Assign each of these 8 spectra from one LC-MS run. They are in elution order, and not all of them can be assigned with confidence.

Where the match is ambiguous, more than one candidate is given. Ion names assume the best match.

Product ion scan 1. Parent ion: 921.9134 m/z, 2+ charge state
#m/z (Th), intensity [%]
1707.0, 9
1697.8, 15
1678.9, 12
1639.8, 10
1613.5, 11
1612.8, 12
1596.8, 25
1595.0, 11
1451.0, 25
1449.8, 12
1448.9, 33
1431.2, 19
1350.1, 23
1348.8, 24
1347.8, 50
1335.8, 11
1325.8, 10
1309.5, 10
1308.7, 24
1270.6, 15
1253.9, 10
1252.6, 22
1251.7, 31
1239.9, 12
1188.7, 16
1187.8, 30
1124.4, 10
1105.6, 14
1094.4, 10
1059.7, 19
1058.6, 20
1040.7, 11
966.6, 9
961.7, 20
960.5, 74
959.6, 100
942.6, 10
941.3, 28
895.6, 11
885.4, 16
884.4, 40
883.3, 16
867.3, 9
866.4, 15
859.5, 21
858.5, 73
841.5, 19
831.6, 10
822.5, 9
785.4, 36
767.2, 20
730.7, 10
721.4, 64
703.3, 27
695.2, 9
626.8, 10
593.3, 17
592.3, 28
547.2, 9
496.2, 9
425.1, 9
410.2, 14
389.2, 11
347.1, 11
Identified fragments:
y3 +VTK	347.1
y6 +GST	592.3
y7 +E	721.4
y8 +H	858.5
y9 +T	959.6
y10 +V	1058.6
y11 +E	1187.8
y12 +C[+57.0215]	1347.8
y13 +T	1448.9
b4	496.2
b6 +C[+57.0215]E	785.4
b7 +V	884.4
b10 +THE	1251.7
b11 +G	1308.7
y9-NH3	942.6
y10-H2O	1040.7
b6-H2O	767.2
b7-H2O	866.4
b15-H2O	1678.9
y8 13C	859.5
b7-H2O 13C	867.3
b7 13C	885.4
y9 13C	960.5
y11 13C	1188.7
b10 13C	1252.6
y12 13C	1348.8
y13 13C	1449.8
Sequence: [+57.0215]-SSYTC[+57.0215]EVTHEGSTVTK
How sure: toss-up, 60%
Next best: -

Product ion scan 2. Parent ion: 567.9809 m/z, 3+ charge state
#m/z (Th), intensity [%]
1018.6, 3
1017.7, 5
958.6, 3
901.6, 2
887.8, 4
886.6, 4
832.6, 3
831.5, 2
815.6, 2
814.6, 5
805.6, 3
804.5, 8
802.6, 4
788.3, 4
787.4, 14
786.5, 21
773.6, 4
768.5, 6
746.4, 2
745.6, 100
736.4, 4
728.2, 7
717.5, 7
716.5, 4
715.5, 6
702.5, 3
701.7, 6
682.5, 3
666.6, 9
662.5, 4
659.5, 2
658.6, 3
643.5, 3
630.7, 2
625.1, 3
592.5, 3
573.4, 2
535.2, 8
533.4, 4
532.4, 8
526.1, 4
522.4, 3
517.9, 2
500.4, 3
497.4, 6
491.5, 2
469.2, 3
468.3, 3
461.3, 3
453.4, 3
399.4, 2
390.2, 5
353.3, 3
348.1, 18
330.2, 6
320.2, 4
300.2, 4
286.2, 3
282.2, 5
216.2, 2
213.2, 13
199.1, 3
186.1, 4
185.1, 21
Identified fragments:
y3 +WGK	390.2
y4 +A	461.3
y5 +A	532.4
y6 +K[+57.0215]	717.5
y9 +SNV	1017.7
y10²⁺ +K	573.4
y12²⁺ +AD	666.6
y14²⁺ +SA	745.6
y15³⁺ +L	535.2
b2 +VL	213.2
b3 +S	300.2
b9	886.6
b3-H2O	282.2
b4-H2O	353.3
a2	185.1
y9 13C	1018.6
Sequence: VLSAADKSNVK[+57.0215]AAWGK
How sure: likely, 70%
Next best: -

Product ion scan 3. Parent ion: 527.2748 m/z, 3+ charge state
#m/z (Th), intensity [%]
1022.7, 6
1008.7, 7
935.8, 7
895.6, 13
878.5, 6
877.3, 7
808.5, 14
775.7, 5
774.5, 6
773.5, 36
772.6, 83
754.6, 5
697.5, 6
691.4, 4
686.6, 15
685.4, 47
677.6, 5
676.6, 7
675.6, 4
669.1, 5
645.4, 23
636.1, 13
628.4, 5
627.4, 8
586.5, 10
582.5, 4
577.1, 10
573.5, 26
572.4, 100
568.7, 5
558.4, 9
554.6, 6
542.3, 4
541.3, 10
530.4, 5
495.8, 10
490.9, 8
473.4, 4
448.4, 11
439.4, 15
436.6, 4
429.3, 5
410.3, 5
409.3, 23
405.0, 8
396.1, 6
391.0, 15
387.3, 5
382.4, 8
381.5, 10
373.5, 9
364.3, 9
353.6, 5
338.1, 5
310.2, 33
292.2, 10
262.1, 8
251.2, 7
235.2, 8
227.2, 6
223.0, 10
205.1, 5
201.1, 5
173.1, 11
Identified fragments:
y2 +YK	310.2
y3 +V	409.3
y4 +Y	572.4
y5 +I	685.4
y6 +S	772.6
y8 +SY	1022.7
y10²⁺ +K[+57.0215]E	669.1
b3 +SRK[+57.0215]	429.3
b4 +E	558.4
b5 +S	645.4
b6 +Y	808.5
b6²⁺	405.0
b7 +S	895.6
b7²⁺	448.4
b8 +I	1008.7
b9²⁺ +Y	586.5
b10²⁺ +V	636.1
y2-H2O	292.2
b2-NH3	227.2
b4-NH3	541.3
b7-H2O²⁺	439.4
b8-H2O²⁺	495.8
a4	530.4
y3 13C	410.3
b4-NH3 13C	542.3
y4 13C	573.5
y5 13C	686.6
y6 13C	773.5
Sequence: SRK[+57.0215]ESYSIYVYK
How sure: toss-up, 50%
Next best: [+57.0215]-SRKESYSIYVYK - long shot, 35%
Localization is not certain.

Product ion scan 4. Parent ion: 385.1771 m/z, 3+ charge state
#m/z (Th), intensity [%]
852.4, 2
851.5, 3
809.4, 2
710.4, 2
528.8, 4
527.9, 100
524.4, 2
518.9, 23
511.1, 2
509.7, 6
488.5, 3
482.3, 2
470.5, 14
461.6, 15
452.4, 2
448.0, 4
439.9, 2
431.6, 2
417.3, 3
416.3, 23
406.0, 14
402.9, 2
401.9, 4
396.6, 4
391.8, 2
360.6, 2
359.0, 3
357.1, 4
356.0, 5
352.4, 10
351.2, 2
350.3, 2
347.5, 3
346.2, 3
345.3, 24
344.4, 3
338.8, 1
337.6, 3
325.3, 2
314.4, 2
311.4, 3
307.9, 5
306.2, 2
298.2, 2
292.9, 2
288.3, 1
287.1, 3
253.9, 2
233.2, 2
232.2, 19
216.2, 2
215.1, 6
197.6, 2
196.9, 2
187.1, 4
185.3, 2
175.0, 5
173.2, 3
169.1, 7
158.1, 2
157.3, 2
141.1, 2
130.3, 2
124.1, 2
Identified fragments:
y2 +GR	232.2
y3 +L	345.3
y4 +A	416.3
y8²⁺	406.0
y9²⁺ +E	470.5
y10²⁺ +D	527.9
b2 +VD	215.1
b8	809.4
y10-H2O²⁺	518.9
a2	187.1
b9²⁺ or y9-H2O²⁺	461.6
y4 13C	417.3
Sequence: VDEVGAEALGR + a calcium ion in place of two protons (+37.947 Da) (site open)
How sure: very likely, 90%
Next best: -

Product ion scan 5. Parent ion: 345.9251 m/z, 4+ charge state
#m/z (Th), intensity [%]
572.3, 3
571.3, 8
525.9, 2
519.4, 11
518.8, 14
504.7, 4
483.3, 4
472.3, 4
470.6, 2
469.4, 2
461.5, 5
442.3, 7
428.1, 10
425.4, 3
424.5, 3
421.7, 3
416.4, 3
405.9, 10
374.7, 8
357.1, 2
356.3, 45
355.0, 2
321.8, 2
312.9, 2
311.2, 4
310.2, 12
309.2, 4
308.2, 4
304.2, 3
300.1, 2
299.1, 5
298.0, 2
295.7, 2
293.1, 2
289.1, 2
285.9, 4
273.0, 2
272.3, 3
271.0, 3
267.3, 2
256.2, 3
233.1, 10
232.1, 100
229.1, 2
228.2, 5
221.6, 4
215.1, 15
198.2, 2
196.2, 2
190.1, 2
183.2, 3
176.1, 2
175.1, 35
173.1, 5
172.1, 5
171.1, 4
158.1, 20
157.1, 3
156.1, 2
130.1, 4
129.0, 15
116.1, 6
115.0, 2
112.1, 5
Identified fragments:
y1 +R	175.1
y2 +G	232.1
y7²⁺	356.3
y8²⁺ +V	405.9
y12³⁺	428.1
b2 +VK	228.2
b4 +VD	442.3
b5 +E	571.3
y1-NH3	158.1
y2-NH3	215.1
b3-NH3	310.2
b10²⁺ or y10-H2O²⁺	518.8
b5 13C	572.3
Sequence: VKVDEVGAEALGR plus a calcium ion in place of two protons (+37.947 Da), site not determined
How sure: very likely, 90%
Next best: -

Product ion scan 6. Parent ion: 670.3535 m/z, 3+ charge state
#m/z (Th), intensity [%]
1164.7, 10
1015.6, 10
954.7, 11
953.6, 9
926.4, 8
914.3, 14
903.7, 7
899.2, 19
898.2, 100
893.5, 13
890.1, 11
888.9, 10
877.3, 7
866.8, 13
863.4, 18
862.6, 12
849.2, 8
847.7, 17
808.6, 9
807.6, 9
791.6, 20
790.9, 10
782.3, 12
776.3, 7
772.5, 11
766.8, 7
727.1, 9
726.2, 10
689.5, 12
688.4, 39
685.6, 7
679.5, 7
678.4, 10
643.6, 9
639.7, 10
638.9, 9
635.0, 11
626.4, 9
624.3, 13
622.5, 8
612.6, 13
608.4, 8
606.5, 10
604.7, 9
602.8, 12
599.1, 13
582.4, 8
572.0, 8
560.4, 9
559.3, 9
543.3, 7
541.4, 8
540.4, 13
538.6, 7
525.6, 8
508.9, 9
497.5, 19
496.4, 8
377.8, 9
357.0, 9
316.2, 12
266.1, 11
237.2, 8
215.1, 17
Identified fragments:
y5	559.3
y6 +E	688.4
y14²⁺	790.9
y15²⁺ +L	847.7
y16²⁺ +T	898.2
y16³⁺	599.1
y17²⁺ +I	954.7
b2 +TI	215.1
b3 +T	316.2
b7	808.6
b11²⁺	604.7
b5-H2O	540.4
b13²⁺ or y13²⁺	726.2
y6 13C	689.5
Sequence: TITLEVEPSDTIENVKAK and a sodium ion in place of a proton (+21.982 Da), position not fixed by the fragments
How sure: very likely, 90%
Next best: -

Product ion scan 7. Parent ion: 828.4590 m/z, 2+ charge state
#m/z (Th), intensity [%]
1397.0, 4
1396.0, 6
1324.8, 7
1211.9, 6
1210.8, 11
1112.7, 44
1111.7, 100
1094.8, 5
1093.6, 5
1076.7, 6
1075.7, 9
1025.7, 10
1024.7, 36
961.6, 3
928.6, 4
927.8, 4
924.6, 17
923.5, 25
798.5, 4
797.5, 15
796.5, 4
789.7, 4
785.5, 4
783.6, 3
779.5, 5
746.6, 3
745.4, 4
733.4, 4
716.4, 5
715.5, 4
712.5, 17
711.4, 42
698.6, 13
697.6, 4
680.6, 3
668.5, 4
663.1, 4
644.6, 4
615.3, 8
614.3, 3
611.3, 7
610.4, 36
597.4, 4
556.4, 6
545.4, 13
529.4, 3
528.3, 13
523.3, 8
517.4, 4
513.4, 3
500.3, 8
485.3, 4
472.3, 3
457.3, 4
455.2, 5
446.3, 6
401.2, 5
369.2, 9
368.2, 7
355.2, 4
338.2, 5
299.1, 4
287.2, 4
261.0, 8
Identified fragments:
y2 +YR	338.2
y3 +K[+57.0215]	523.3
y4 +S	610.4
y5 +T	711.4
y7 +VL	923.5
y8 +T	1024.7
y9 +S	1111.7
y9²⁺	556.4
y10 +V	1210.8
y11 +N	1324.8
y11²⁺	663.1
y12²⁺ +A	698.6
b4	446.3
b5 +V	545.4
b7 +ST	733.4
y9-H2O	1093.6
b5-NH3	528.3
b6-H2O	614.3
b6-NH3	615.3
b7-H2O	715.5
b7-NH3	716.4
b9-NH3	928.6
a5	517.4
b5-NH3 13C	529.4
y4 13C	611.3
y5 13C	712.5
y7 13C	924.6
y8 13C	1025.7
y9 13C	1112.7
y10 13C	1211.9
Sequence: FLANVSTVLTSK[+57.0215]YR
How sure: likely, 75%
Next best: -

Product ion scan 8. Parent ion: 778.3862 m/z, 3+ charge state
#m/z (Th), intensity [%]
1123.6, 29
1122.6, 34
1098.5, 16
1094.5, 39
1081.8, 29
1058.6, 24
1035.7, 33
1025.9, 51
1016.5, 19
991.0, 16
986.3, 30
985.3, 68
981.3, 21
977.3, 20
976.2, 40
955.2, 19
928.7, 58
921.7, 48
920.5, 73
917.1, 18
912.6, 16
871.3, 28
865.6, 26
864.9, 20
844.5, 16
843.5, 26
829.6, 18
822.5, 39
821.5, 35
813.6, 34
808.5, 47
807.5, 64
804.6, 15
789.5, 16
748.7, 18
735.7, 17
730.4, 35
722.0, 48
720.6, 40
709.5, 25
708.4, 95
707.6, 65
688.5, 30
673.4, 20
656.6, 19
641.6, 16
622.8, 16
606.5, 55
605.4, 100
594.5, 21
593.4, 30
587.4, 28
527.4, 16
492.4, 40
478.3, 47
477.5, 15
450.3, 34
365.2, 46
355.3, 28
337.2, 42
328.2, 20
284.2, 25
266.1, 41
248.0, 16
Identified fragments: -
Sequence: no confident match

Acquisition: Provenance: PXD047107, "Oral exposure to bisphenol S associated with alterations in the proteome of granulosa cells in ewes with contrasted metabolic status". The analysed material came from Ovis aries. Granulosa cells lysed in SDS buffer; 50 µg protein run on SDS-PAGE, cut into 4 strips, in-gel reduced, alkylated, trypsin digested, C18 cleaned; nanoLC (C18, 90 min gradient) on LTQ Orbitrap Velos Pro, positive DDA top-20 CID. Experimental condition: strain: Ile-de-France; material: granulosa cells from preovulatory follicles; fraction: gel band 4. Digestion was done with trypsin. The instrument used was LTQ Orbitrap Velos. MS2 resolution: low (0.5 m/z tolerance).